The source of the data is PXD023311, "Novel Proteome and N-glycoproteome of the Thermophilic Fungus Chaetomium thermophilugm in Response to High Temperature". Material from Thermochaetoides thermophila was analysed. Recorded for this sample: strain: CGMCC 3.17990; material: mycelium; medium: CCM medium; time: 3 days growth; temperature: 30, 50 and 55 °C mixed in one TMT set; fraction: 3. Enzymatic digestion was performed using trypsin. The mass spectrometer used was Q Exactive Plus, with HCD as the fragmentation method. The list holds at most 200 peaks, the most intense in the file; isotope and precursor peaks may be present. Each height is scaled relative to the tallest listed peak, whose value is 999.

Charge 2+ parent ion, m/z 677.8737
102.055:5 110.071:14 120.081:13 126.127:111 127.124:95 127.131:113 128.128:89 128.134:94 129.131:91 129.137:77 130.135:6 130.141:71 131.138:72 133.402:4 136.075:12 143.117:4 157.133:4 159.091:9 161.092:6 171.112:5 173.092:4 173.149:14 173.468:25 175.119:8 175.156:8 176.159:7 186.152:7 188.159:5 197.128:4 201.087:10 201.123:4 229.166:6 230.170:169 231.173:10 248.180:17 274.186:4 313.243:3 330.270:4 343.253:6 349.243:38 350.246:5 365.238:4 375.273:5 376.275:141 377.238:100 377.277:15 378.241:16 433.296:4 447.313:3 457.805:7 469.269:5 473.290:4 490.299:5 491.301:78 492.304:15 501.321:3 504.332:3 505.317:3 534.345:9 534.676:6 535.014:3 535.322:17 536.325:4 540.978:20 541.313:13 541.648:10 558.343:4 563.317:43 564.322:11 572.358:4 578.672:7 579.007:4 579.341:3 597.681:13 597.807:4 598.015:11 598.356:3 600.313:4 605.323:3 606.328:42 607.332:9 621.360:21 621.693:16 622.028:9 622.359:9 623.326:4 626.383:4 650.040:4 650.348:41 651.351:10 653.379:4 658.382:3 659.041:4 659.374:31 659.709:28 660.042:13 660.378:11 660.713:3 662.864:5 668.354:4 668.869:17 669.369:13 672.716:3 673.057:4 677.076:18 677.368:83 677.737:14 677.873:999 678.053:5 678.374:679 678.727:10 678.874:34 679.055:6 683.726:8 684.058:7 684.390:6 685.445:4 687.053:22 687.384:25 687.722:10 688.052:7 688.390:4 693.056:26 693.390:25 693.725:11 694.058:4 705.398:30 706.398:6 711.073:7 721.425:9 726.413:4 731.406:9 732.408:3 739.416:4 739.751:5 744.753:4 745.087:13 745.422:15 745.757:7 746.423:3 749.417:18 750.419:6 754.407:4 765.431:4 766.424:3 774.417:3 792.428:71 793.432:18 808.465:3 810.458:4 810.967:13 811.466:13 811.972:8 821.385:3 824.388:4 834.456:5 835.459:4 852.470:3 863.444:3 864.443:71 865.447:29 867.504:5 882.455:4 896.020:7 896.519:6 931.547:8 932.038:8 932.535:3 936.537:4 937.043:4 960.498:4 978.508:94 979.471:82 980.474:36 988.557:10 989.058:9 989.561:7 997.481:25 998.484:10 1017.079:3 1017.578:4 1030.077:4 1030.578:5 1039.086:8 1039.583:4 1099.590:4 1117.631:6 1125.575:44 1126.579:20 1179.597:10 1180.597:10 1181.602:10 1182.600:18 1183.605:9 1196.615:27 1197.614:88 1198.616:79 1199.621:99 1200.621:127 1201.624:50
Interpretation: [TMT6plex]-FWSVDDK[TMT6plex] [very strong, 99%]
Precursor mass error: -0.4 ppm
Cleavages seen: 6 of 6
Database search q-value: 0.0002
Organism: Chaetomium thermophilum
Neutral mass: 1353.733 Da
What each peak is: immonium F = 120.081 | reporter ion = 126.127 | reporter ion = 127.124 | reporter ion = 127.131 | reporter ion = 128.128 | reporter ion = 128.134 | reporter ion = 129.131 | reporter ion = 129.137 | reporter ion = 130.135 | reporter ion = 130.141 | reporter ion = 131.138 | immonium W = 159.091 | tag ion = 230.170 | tag ion isotope = 231.173 | a1 = 349.243 | a1 isotope = 350.246 | y1 = 376.275 | b1 = 377.238 | y1 isotope = 377.277 | b1 isotope = 378.241 | y2-H2O = 473.290 | y2 = 491.301 | y2 isotope = 492.304 | a2 = 535.322 | a2 isotope = 536.325 | b2 = 563.317 | b2 isotope = 564.322 | y3 = 606.328 | y3 isotope = 607.332 | b3 = 650.348 | b3 isotope = 651.351 | parent-H2O^2 = 668.869 | parent-H2O^2 isotope = 669.369 | parent^2 = 677.873 | parent^2 isotope = 678.374 | parent^2 2nd isotope = 678.874 | y4-H2O = 687.384 | y4-H2O isotope = 688.390 | y4 = 705.398 | y4 isotope = 706.398 | a4 = 721.425 | b4-H2O = 731.406 | b4-H2O isotope = 732.408 | b4 = 749.417 | b4 isotope = 750.419 | y5-H2O = 774.417 | y5 = 792.428 | y5 isotope = 793.432 | b5 = 864.443 | b5 isotope = 865.447 | y6-H2O = 960.498 | y6 = 978.508 | b6 = 979.471 | b6 isotope = 980.474